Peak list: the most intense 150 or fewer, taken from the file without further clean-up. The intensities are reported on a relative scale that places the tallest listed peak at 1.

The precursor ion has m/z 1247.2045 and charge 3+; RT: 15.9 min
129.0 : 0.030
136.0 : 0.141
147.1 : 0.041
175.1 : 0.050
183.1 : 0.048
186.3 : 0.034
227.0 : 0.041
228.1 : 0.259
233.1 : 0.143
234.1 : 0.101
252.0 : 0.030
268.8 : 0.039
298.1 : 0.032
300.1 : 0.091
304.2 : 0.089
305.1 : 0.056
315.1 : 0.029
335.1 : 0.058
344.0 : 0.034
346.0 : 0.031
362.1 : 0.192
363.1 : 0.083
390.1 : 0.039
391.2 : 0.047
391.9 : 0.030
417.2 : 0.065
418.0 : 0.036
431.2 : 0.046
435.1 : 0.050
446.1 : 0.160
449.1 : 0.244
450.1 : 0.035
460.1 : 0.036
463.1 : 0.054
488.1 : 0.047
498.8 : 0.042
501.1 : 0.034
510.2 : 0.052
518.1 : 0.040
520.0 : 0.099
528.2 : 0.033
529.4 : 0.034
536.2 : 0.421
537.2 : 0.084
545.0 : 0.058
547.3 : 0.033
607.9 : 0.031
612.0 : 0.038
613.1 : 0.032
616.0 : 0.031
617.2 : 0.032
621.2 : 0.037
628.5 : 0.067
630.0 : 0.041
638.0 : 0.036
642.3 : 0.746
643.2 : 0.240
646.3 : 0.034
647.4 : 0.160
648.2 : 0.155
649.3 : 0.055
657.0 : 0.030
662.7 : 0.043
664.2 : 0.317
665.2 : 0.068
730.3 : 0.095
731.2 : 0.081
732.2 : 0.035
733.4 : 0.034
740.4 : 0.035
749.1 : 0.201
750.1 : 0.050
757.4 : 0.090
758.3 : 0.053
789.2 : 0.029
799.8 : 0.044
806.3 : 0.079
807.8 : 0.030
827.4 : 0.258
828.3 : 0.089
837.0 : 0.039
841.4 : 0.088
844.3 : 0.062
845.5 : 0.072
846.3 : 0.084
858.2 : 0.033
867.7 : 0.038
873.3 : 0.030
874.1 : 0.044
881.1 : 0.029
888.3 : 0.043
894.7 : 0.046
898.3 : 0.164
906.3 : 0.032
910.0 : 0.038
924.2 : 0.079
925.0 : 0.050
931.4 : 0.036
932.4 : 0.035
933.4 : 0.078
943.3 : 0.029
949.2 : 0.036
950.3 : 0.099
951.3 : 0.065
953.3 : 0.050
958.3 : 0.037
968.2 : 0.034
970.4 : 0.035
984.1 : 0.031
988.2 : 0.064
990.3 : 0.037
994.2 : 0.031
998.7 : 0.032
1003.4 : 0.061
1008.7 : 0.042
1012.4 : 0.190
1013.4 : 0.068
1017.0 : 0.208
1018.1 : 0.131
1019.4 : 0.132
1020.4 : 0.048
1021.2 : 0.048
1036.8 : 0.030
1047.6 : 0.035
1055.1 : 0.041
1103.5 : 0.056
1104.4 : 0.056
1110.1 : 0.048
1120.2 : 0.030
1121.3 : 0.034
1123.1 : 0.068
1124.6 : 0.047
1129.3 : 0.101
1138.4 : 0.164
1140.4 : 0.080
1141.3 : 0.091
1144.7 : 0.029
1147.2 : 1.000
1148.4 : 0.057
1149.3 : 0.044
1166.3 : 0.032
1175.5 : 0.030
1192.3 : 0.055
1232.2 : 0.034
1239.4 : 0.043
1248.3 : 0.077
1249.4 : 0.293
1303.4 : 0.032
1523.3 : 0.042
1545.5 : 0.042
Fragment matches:
175.1	y1 +R
304.2	y2 +E
417.2	y3 +L
642.3	y5 +PQ
757.4	y6 +D
844.3	y7 +S
931.4	y8 +S
1147.2	y10 +ES
129.0	b2 +AG
228.1	b3 +V
391.2	b4 +Y
488.1	b5 +P
617.2	b6 +E
873.3	b8 +KQ
1103.5	b10 +ET
827.4	y7-NH3
1129.3	y10-H2O
136.0	imm Y
643.2	y5 13C
758.3	y6 13C
828.3	y7-NH3 13C
1148.4	y10 13C
Top hit: AGVYPEKQETQENGDEEGQESASEESSSDPQLER [0.90]
Calculated mass: 3738.5889 Da | Share of listed intensity explained: 29% | Bond coverage: 15 of 33 | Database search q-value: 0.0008 | Source protein: dynamin GTPase (shi-RB, E8NH48) | Protein positions: 70-103 | Measured neutral mass: 3738.592 Da | Order not shown by the fragments: A1-G2, K7-Q8, E9-T10, Q11-E24, E25-S26, P30-Q31

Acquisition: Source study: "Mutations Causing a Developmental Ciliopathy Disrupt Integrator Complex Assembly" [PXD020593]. The study's record names Drosophila melanogaster and Homo sapiens. Sample conditions: strain: S2. Digested with trypsin. Recorded on Orbitrap Fusion. Fragment m/z values are accurate only to about 0.5.